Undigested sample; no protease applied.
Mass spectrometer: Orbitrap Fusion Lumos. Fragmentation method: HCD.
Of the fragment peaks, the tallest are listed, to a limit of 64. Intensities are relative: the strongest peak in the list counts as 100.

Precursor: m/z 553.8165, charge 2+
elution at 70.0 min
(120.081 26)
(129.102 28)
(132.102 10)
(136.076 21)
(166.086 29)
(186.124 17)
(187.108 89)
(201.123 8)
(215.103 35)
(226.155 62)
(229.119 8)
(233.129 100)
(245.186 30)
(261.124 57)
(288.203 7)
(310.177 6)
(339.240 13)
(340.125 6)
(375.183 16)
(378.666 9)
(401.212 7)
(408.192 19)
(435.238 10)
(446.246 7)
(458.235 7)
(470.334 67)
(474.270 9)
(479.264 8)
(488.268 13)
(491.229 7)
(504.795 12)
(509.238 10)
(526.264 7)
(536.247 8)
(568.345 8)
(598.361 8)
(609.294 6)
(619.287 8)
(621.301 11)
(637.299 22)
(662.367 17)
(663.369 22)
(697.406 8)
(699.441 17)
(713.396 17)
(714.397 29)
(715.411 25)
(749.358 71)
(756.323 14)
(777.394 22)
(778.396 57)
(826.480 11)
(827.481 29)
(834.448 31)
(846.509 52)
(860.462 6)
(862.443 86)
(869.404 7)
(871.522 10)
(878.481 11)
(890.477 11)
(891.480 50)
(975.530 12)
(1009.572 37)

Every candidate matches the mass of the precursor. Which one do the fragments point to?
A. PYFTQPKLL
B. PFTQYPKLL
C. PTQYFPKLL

A (PYFTQPKLL).

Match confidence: 99%
Ion assignments: 120.081 (immonium F), 132.102 (y1), 136.076 (immonium Y), 226.155 (int PK), 233.129 (a2), 245.186 (y2), 261.124 (b2), 339.240 (int PKL), 408.192 (b3), 470.334 (y4), 479.264 (b8-H2O 2+), 488.268 (b8 2+), 491.229 (b4-H2O), 509.238 (b4), 619.287 (b5-H2O), 637.299 (b5), 699.441 (y6), 834.448 (a7), 846.509 (y7), 862.443 (b7), 975.530 (b8), 1009.572 (y8)
Another precursor seems to contribute: DVIDNIM(+15.99)RL/2 at m/z 552.79, with 215.103 (b2), 288.203 (y2), 435.238 (y3), 662.367 (y5), 777.394 (y6), 890.477 (y7)